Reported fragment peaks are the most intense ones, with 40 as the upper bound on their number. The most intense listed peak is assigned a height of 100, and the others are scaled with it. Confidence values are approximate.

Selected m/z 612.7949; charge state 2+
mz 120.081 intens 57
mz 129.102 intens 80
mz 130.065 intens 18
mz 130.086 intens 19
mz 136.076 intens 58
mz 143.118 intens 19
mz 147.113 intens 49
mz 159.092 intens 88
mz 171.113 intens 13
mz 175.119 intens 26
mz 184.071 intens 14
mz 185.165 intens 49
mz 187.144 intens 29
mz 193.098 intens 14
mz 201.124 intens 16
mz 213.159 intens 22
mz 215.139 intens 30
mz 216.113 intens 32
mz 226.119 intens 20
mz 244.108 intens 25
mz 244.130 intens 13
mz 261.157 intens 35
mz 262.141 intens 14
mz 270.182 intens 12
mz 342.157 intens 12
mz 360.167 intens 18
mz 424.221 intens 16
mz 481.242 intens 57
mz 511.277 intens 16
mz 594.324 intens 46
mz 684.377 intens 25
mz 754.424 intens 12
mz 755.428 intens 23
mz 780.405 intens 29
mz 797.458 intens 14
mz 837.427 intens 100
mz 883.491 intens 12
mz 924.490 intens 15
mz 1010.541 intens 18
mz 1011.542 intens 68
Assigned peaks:
m/z 147.113: y1 +K
m/z 261.157: y2 +N
m/z 424.221: y3 +Y
m/z 481.242: y4 +G
m/z 594.324: y5 +L
m/z 780.405: y6 +W
m/z 837.427: y7 +G
m/z 129.102: y1-H2O
m/z 130.086: y1-NH3
m/z 244.130: y2-NH3
m/z 184.071: b3-H2O
m/z 143.118: LG-CO internal
m/z 171.113: LG internal
m/z 216.113: GW-CO internal
m/z 244.108: GW internal
m/z 136.076: Imm-Y
m/z 159.092: Imm-W
Sequence: GSGWGWLGYNK - near certain
Mods: none
Molecular formula: C58H77N15O15
Monoisotopic mass: 1223.5724 Da
Precursor mass error: +2.4 ppm
Explained intensity: 56%
Cleavages seen: 7 of 10

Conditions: Proteolysis: trypsin. MS/MS acquired on Orbitrap Fusion Lumos.